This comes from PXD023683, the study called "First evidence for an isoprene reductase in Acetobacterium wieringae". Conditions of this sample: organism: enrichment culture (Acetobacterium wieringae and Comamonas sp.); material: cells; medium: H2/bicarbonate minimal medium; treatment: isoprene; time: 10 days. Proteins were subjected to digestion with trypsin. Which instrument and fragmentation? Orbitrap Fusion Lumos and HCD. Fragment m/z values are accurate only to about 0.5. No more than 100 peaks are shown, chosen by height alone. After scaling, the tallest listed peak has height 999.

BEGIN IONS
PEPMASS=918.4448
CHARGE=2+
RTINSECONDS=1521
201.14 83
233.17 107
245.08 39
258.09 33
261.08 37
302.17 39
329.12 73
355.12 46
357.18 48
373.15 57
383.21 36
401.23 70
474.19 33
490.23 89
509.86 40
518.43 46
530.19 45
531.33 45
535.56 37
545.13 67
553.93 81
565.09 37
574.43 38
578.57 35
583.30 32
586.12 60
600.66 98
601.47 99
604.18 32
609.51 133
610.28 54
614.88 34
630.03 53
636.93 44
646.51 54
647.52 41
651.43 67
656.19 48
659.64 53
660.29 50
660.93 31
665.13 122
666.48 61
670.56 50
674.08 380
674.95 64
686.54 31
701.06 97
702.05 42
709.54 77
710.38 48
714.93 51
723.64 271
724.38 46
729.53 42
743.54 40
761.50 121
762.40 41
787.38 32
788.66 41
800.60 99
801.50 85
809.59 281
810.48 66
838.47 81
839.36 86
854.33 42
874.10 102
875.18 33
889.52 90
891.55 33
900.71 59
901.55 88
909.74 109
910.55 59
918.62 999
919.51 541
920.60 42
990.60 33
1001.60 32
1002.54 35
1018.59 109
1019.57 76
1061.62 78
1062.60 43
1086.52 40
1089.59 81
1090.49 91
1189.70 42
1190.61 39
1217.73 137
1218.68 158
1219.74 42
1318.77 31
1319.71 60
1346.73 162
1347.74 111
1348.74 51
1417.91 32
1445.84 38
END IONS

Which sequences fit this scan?
FITRKDQEAQEVGDEA [very high, 99%]

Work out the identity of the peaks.
201.14 → y2-H2O
233.17 → a2
261.08 → b2
373.15 → y4-H2O
490.23 → y5
518.43 → b4
609.51 → b10 2+
646.51 → b5
674.08 → b11 2+
723.64 → b12 2+
743.54 → b6-H2O
761.50 → b6
762.40 → b6 isotope
788.66 → y14 2+
809.59 → b14 2+
889.52 → b7
909.74 → precursor-H2O 2+
1001.60 → b8-NH3
1018.59 → b8
1019.57 → b8 isotope
1089.59 → b9
1217.73 → b10
1346.73 → b11
1347.74 → b11 isotope
1445.84 → b12

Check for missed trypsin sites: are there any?
The missed-cleavage count is 2, with no cut after R4 and K5.

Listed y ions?
y5 and y14.

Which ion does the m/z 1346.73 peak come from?
The peak at m/z 1346.73 belongs to b11, i.e. the first 11 residues (FITRKDQEAQE), charge 1+.

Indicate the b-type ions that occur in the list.
b2, b4, b5, b6, b7, b8, b9, b10, b11, b12 and b14.